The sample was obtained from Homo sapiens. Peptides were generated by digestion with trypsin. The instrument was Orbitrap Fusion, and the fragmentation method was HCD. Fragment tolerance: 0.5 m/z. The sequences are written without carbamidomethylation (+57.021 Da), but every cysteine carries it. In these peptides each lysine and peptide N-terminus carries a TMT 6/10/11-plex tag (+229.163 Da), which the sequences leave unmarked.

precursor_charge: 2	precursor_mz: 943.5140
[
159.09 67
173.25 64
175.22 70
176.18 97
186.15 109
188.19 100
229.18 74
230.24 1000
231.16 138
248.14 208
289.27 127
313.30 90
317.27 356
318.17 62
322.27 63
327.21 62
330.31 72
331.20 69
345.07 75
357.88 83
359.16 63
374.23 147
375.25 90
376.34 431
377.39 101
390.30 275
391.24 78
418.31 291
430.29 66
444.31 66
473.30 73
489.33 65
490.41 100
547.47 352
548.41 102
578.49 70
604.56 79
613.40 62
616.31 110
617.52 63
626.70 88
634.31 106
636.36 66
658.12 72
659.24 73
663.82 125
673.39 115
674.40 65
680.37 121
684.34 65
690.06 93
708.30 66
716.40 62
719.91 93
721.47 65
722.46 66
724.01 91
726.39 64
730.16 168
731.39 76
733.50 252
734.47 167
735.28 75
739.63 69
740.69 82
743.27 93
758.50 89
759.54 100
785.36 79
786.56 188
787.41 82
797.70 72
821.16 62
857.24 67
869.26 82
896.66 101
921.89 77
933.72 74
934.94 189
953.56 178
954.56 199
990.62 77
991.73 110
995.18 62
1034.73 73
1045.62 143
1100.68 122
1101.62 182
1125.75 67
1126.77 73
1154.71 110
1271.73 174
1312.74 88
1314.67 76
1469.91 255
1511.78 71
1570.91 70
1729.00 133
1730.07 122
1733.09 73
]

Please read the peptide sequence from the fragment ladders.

At charge 2+, a precursor m/z of 943.5140 gives a neutral mass of 1885.013 Da.

Beginning at water plus a proton (19.018), read the y ions from the C-terminus:
y1 376.34: +357.32 = K(+229.16)
y2 490.41: +114.07 = N
y3 547.47: +57.06 = G
y4 733.50: +186.03 = W
y5 896.66: +163.16 = Y
y6 953.56: +56.90 = G
y7 1100.68: +147.12 = F
Remaining mass between the last y ion and MH+: 785.34 = a stretch that the mass alone does not identify

Reading from the N-terminal end, the b series starts at a proton (1.007):
b1 317.27: +316.26 = S with the terminal +229.16
b2 418.31: +101.04 = T
b4 616.31: +198.00 = tentatively P + T, or V + V, order unknown
b5 673.39: +57.08 = G
b6 786.56: +113.17 = L/I
b7 933.72: +147.16 = F
b8 990.62: +56.90 = G

What the steps support is ST<gap 198.00>GLFGYWGNK; they leave the rest open. Each L may be isoleucine.

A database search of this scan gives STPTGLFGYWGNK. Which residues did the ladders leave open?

198.00: PT, 198.100 by calculation
The whole peptide comes to 1885.014 Da, against 1885.013 measured.

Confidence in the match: confident
Assignments:
Imm-W 159.09
a1 289.27
b1 317.27
y1 376.34
y1 13C 377.39
a2 390.30
b2 418.31
y2-17 473.30
y2 490.41
y3 547.47
y3 13C 548.41
b4 616.31
b5 673.39
b5 13C 674.40
y4-17 716.40
y4 733.50
a6 758.50
b6 786.56
b6 13C 787.41
y5 896.66
b7 933.72
y6 953.56
b8 990.62
y7 1100.68
a9 1125.75